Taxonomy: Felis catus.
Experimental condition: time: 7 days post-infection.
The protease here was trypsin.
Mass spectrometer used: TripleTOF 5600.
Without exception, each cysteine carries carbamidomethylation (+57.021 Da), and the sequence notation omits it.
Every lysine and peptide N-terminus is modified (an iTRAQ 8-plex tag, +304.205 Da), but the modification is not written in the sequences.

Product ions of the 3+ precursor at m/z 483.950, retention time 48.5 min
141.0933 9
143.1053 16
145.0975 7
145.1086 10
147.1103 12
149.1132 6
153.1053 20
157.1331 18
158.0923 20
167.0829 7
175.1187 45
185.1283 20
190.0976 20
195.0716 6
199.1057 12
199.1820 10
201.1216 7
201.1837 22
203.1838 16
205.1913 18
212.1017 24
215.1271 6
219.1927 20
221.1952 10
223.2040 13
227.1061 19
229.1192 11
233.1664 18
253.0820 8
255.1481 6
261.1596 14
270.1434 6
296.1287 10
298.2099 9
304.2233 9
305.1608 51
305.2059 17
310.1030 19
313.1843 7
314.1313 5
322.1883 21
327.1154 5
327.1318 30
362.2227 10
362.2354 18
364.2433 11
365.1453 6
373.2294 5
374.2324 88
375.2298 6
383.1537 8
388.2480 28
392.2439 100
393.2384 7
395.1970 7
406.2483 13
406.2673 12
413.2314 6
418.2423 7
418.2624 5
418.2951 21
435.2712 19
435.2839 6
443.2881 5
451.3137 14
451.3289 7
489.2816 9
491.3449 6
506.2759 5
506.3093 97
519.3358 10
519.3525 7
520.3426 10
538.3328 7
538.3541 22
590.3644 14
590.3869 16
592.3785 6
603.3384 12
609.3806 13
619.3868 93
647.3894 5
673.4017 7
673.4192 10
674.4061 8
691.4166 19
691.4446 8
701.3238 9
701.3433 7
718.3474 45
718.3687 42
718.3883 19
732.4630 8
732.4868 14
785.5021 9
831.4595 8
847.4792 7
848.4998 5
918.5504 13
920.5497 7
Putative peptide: SPNDLLALFR (99%)
Calculated mass: 1448.8294 Da | Backbone bonds with an ion: 8 of 9 | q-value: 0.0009 | Measured neutral mass: 1448.828 Da | Residues whose order the peaks leave open: P2-N3
Ion assignments: 158.0923 [y(1)-NH3+], 175.1187 [y(1)+], 298.2099 [internal LLA], 305.1608 [y(2)-NH3+], 322.1883 [y(2)+], 327.1318 [internal PND], 364.2433 [a(1)+], 392.2439 [b(1)+], 418.2423 [y(3)-NH3+], 435.2712 [y(3)+], 489.2816 [y(4)-NH3+], 506.3093 [y(4)+], 603.3384 [b(3)+], 619.3868 [y(5)+], 701.3433 [b(4)-NH3+], 718.3687 [b(4)+], 732.4868 [y(6)+], 831.4595 [b(5)+]